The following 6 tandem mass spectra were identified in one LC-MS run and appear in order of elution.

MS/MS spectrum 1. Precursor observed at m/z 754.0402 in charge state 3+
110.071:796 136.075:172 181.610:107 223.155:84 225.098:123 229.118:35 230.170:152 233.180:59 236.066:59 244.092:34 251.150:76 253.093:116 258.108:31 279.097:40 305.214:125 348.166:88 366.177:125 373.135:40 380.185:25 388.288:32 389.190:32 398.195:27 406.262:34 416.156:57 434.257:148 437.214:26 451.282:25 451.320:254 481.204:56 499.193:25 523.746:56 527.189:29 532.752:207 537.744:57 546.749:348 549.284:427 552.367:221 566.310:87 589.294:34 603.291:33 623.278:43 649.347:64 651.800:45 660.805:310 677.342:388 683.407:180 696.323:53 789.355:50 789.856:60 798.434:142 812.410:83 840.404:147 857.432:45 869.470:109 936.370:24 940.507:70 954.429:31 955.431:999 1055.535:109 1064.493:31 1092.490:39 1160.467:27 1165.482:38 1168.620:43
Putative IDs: {"[TMTpro]-EDQYDHLDAADMTK[TMTpro]": "99%"}
Peaks accounted for: imm. H = 110.07 | imm. Y = 136.08 | HL-CO internal = 223.16 | DH-CO internal = 225.10 | LD internal = 229.12 | DQ internal = 244.09 | HL internal = 251.15 | DH internal = 253.09 | DAA internal = 258.11 | YD internal = 279.10 | whole tag = 305.21 | DHL internal = 366.18 | DAAD internal = 373.14 | a1 = 406.26 | YDH internal = 416.16 | b1 = 434.26 | HLDA internal = 437.21 | y1 = 451.32 | DHLD internal = 481.20 | b6-H2O^2 = 537.74 | b6^2 = 546.75 | b2 = 549.28 | y2 = 552.37 | b7^2 = 603.29 | a3 = 649.35 | b8-H2O^2 = 651.80 | b8^2 = 660.81 | b3 = 677.34 | y3 = 683.41 | b9^2 = 696.32 | b11^2 = 789.36 | b11^2+i = 789.86 | y4 = 798.43 | a4 = 812.41 | b4 = 840.40 | y5 = 869.47 | y6 = 940.51 | b5 = 955.43 | y7 = 1055.54 | a6 = 1064.49 | b6 = 1092.49 | y8 = 1168.62

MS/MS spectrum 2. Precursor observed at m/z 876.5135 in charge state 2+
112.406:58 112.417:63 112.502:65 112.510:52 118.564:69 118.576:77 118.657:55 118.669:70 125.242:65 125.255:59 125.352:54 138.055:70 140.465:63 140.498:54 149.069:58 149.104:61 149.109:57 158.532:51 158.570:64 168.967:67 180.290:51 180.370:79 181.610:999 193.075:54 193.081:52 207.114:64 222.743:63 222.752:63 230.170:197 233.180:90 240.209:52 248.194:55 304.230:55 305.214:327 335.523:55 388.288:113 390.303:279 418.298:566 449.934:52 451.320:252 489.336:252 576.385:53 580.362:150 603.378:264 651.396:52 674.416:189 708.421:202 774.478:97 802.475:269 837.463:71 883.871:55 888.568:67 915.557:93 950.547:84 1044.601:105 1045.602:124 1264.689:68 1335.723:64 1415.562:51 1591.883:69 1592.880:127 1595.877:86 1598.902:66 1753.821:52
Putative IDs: {"[TMTpro]-LANAQLEGAEK[TMTpro]": "99%"}
Peaks accounted for: whole tag = 305.21 | a1 = 390.30 | b1 = 418.30 | y1 = 451.32 | b2 = 489.34 | y2 = 580.36 | b3 = 603.38 | y3 = 651.40 | b4 = 674.42 | y4 = 708.42 | a5 = 774.48 | b5 = 802.48 | y5 = 837.46 | b6 = 915.56 | y6 = 950.55 | b7 = 1044.60 | b7+i = 1045.60

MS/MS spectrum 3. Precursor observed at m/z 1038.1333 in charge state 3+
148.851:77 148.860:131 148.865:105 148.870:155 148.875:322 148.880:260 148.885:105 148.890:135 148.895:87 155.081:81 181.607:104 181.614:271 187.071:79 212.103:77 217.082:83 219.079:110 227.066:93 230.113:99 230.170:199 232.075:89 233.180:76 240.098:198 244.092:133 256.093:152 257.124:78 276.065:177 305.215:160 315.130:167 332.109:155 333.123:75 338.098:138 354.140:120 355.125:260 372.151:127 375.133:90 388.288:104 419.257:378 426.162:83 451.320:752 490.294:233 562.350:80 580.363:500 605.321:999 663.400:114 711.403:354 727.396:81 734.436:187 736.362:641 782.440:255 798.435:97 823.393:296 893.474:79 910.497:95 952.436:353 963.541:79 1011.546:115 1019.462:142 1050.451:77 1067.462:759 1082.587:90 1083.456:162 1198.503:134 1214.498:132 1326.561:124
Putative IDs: {"[TMTpro]-NADMSEDM[Oxidation]QQDAVDC[Carbamidomethyl]ATQAMEK[TMTpro]": "99%"}
Peaks accounted for: AD internal = 187.07 | TQ-H2O internal = 212.10 | SE internal = 217.08 | MS internal = 219.08 | TQ internal = 230.11 | C[Carbamidomethyl]A internal = 232.08 | QD internal = 244.09 | QQ internal = 257.12 | DC[Carbamidomethyl] internal = 276.07 | whole tag = 305.22 | QDA internal = 315.13 | SED internal = 332.11 | C[Carbamidomethyl]AT internal = 333.12 | QQD internal = 372.15 | VDC[Carbamidomethyl] internal = 375.13 | b1 = 419.26 | y1 = 451.32 | b2 = 490.29 | y2-H2O = 562.35 | y2 = 580.36 | b3 = 605.32 | y3 = 711.40 | b4 = 736.36 | y4 = 782.44 | b5 = 823.39 | y5-NH3 = 893.47 | y5 = 910.50 | b6 = 952.44 | y6 = 1011.55 | b7 = 1067.46 | y7 = 1082.59 | b8 = 1214.50

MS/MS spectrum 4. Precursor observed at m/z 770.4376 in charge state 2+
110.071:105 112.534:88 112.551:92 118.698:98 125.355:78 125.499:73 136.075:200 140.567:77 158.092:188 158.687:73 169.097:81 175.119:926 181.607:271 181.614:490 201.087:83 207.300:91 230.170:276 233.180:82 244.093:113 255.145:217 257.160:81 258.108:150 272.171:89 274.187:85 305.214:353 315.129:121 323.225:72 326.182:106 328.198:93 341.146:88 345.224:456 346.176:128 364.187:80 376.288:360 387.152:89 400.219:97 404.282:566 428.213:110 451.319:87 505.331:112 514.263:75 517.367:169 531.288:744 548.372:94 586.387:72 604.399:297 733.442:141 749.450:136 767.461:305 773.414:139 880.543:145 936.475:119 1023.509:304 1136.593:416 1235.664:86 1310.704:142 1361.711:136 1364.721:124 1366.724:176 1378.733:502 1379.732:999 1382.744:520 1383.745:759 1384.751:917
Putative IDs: {"[TMTpro]-VISYLEGEAVR": "99%"}
Peaks accounted for: imm. Y = 136.08 | y1-NH3 = 158.09 | y1 = 175.12 | EA internal = 201.09 | y2-NH3 = 257.16 | GEA internal = 258.11 | y2 = 274.19 | whole tag = 305.21 | y3-NH3 = 328.20 | y3 = 345.22 | ISY-H2O internal = 346.18 | ISY internal = 364.19 | a1 = 376.29 | EGEA internal = 387.15 | b1 = 404.28 | y5-NH3 = 514.26 | b2 = 517.37 | y5 = 531.29 | b3-H2O = 586.39 | b3 = 604.40 | b4-H2O = 749.45 | b4 = 767.46 | y7 = 773.41 | b5 = 880.54 | y8 = 936.48 | y9 = 1023.51 | y10 = 1136.59

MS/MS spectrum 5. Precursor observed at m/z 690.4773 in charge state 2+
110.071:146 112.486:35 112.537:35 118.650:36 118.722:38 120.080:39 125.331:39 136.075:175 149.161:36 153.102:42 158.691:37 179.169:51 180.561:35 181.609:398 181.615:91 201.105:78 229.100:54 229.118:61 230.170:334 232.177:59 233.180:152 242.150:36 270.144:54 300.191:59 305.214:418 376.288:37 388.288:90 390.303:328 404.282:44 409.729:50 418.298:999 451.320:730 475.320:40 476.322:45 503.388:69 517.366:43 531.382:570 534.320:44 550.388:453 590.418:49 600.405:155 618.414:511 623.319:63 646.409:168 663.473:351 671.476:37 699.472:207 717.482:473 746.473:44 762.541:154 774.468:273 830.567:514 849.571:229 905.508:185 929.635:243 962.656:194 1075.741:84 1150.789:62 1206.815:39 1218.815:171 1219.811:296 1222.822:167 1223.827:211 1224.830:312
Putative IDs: {"[TMTpro]-LLSVIVK[TMTpro]": "90%", "[TMTpro]-LLSVLVK[TMTpro]": "10%"}
These differ only by I and L, which have the same mass.
Peaks accounted for for the leading candidate: LSV internal = 300.19 | whole tag = 305.21 | a1 = 390.30 | b1 = 418.30 | y1 = 451.32 | a2 = 503.39 | b2 = 531.38 | y2 = 550.39 | a3 = 590.42 | b3-H2O = 600.41 | b3 = 618.41 | y3 = 663.47 | b4-H2O = 699.47 | b4 = 717.48 | y4 = 762.54 | b5 = 830.57 | y5 = 849.57 | b6 = 929.64 | y6 = 962.66

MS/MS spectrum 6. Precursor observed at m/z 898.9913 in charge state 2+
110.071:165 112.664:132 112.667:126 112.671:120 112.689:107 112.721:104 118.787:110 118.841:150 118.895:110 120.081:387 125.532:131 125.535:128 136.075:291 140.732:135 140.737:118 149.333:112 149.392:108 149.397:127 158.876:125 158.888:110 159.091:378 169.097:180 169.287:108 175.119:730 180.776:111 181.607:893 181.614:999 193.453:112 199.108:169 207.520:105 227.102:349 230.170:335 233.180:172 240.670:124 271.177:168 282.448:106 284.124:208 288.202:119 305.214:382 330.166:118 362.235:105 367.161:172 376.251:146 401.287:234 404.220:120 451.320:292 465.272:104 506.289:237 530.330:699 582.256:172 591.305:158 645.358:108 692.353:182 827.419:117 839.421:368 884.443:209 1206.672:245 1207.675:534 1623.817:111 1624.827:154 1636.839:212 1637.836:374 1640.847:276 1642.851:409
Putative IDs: {"[TMTpro]-GNDTFVTLDEILR": "99%"}
Peaks accounted for: imm. F = 120.08 | y1 = 175.12 | y2-NH3 = 271.18 | y2 = 288.20 | whole tag = 305.21 | TLD internal = 330.17 | b1 = 362.24 | y3 = 401.29 | y4 = 530.33 | b3 = 591.31 | y5 = 645.36 | b4 = 692.35 | b5 = 839.42 | y10 = 1206.67

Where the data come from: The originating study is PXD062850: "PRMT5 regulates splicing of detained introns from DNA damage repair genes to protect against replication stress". The sample was taken from Homo sapiens. Experimental condition: material: Merkel cell carcinoma cells. Proteolysis was carried out with trypsin. MS2 spectra: HCD, acquired on Orbitrap Eclipse.